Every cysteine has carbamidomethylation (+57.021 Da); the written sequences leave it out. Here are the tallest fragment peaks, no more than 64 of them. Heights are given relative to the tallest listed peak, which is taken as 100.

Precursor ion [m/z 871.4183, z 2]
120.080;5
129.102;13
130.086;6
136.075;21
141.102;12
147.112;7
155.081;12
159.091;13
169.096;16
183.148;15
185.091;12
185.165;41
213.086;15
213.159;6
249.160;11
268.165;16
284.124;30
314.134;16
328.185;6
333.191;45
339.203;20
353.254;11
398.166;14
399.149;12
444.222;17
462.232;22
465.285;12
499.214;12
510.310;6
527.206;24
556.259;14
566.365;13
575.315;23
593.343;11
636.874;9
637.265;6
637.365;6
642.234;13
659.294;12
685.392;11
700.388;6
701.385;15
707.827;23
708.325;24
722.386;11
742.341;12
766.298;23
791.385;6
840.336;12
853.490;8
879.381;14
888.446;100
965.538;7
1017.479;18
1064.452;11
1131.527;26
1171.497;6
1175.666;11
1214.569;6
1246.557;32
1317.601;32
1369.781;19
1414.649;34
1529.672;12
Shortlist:
1) LVDPADNEPTDIEWK - 99%
Formula: C77H116N18O28
Calculated mass: 1740.8206 Da
Matched intensity: 66%
Backbone bonds with an ion: 12 of 14
Observed mass: 1740.822 Da
Fragment ions:
| m/z | ion |
|---|---|
| 129.102 | y1-H2O |
| 130.086 | y1-NH3 |
| 141.102 | int. PA-CO |
| 147.112 | y1 |
| 159.091 | Imm-W |
| 169.096 | int. PA |
| 185.091 | int. DP-CO |
| 185.165 | a2 |
| 213.086 | int. DP |
| 213.159 | b2 |
| 284.124 | int. DPA |
| 314.134 | int. PTD |
| 328.185 | b3 |
| 333.191 | y2 |
| 398.166 | int. PADN |
| 399.149 | int. DPAD |
| 444.222 | y3-H2O |
| 462.232 | y3 |
| 527.206 | int. PADNE |
| 556.259 | int. PTDIE |
| 575.315 | y4 |
| 659.294 | y11++ |
| 707.827 | y12++ |
| 708.325 | b7-NH3 |
| 742.341 | int. PTDIEW |
| 791.385 | y6 |
| 888.446 | y7 |
| 1017.479 | y8 |
| 1131.527 | y9 |
| 1246.557 | y10 |
| 1317.601 | y11 |
| 1414.649 | y12 |
| 1529.672 | y13 |

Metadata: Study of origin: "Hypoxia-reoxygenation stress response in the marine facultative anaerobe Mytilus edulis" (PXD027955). Sample organism: Mytilus edulis. Protease for the digest: trypsin. The spectra were recorded on Q Exactive.